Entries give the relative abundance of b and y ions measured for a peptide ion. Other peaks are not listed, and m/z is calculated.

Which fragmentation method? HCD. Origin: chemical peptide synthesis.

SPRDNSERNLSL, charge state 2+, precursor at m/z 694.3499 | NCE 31
{219.13, 0.402} [y2]  {341.19, 0.351} [b3]  {456.22, 0.775} [b4]  {471.72, 0.615} [b8²⁺]  {528.74, 0.527} [b9²⁺]
{570.26, 0.195} [b5]  {585.29, 0.296} [b10²⁺]  {602.36, 0.363} [y5]  {628.80, 0.468} [b11²⁺]  {650.83, 0.274} [y11²⁺]
{786.34, 0.437} [b7]  {818.44, 0.221} [y7]  {932.48, 1.000} [y8]  {1047.51, 0.819} [y9]

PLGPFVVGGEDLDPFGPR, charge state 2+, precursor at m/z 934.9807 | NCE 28
{175.12, 0.016} [y1]  {211.14, 0.062} [b2]  {268.17, 0.111} [b3]  {272.17, 0.025} [y2]  {329.19, 0.048} [y3]
{365.22, 0.014} [b4]  {476.26, 0.009} [y4]  {512.29, 0.160} [b5]  {573.31, 1.000} [y5]  {611.36, 0.428} [b6]
{629.81, 0.006} [y12²⁺]  {679.34, 0.023} [y13²⁺]  {688.34, 0.057} [y6]  {710.42, 0.341} [b7]  {767.45, 0.048} [b8]
{801.40, 0.267} [y15²⁺]  {824.47, 0.010} [b9]  {829.91, 0.293} [y16²⁺]  {886.45, 0.070} [y17²⁺]  {916.45, 0.075} [y8]
{953.51, 0.031} [b10]  {1045.49, 0.043} [y9]  {1068.54, 0.042} [b11]  {1102.52, 0.147} [y10]  {1159.54, 0.732} [y11]
{1181.62, 0.019} [b12]  {1258.61, 0.538} [y12]  {1296.65, 0.256} [b13]  {1357.67, 0.121} [y13]  {1504.74, 0.028} [y14]
{1597.79, 0.007} [b16]  {1601.80, 0.037} [y15]  {1658.82, 0.063} [y16]

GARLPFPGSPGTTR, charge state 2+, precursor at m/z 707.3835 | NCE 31
{129.07, 0.081} [b2]  {175.12, 0.332} [y1]  {276.17, 0.057} [y2]  {285.17, 0.705} [b3]  {386.70, 0.072} [y8²⁺]
{398.25, 0.319} [b4]  {460.24, 0.034} [y9²⁺]  {508.76, 0.064} [y10²⁺]  {519.28, 0.022} [b11²⁺]  {531.29, 0.152} [y5]
{565.30, 0.050} [y11²⁺]  {569.80, 0.032} [b12²⁺]  {618.32, 0.025} [y6]  {642.37, 0.320} [b6]  {675.34, 0.076} [y7]
{678.87, 0.032} [y13²⁺]  {772.39, 0.542} [y8]  {796.45, 0.055} [b8]  {883.48, 0.313} [b9]  {919.46, 0.091} [y9]
{1016.52, 1.000} [y10]  {1037.55, 0.030} [b11]  {1129.60, 0.371} [y11]  {1138.60, 0.066} [b12]  {1239.65, 0.108} [b13]

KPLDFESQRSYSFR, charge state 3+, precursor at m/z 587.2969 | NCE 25
{175.12, 0.015} [y1]  {226.15, 0.034} [b2]  {322.19, 0.002} [y2]  {339.24, 0.015} [b3]  {409.22, 0.004} [y3]
{454.27, 0.027} [b4]  {472.24, 0.003} [y7²⁺]  {515.76, 0.072} [y8²⁺]  {551.29, 0.011} [b9²⁺]  {572.28, 0.006} [y4]
{580.28, 0.022} [y9²⁺]  {594.80, 0.003} [b10²⁺]  {601.33, 0.005} [b5]  {653.81, 0.154} [y10²⁺]  {659.31, 0.015} [y5]
{676.34, 0.005} [b11²⁺]  {711.33, 0.143} [y11²⁺]  {719.85, 0.009} [b12²⁺]  {730.38, 0.020} [b6]  {767.87, 0.262} [y12²⁺]
{793.39, 0.016} [b13²⁺]  {816.39, 1.000} [y13²⁺]  {817.41, 0.185} [b7]